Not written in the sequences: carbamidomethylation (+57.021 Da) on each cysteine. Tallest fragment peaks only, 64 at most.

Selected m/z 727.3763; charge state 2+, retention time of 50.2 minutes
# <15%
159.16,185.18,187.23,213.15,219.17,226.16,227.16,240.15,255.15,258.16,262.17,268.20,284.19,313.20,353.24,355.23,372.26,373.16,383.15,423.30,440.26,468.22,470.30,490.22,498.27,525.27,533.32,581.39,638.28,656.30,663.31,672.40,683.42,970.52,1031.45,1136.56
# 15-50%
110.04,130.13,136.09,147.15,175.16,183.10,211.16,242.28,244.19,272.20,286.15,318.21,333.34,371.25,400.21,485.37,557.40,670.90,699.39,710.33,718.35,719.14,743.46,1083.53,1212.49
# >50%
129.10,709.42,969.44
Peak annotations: 969.44 -> y8, 670.90 -> y11²⁺, 557.40 -> y4, 1212.49 -> y10, 175.16 -> y1, 272.20 -> y2, 371.25 -> y3 or b3, 1083.53 -> y9 or b9, 242.28 -> b2, 485.37 -> b4 or y8²⁺, 743.46 -> y6, 718.35 -> p-H2O²⁺, 468.22 -> b4-NH3, 353.24 -> b3-H2O or y3-H2O, 970.52 -> y8 isotope, 255.15 -> y2-NH3, 159.16 -> immonium W, 683.42 -> a6, 672.40 -> y5
Potential peptides:
#1 IKENPEADWVPR: 99%
Modifications: none
Chemical formula: C65H100N18O20
Matched intensity: 38%
Bonds covered: 8 of 11
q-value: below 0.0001
Observed mass: 1452.738 Da

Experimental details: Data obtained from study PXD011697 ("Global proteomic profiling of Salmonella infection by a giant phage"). The sample originates from Salmonella phage SPN3US. Experimental condition: material: cells; medium: M9CA medium with glucose. Protein digestion was performed with trypsin. The measurements were made on Orbitrap Fusion Lumos. Fragment masses are of low resolution, good to about 0.5 m/z.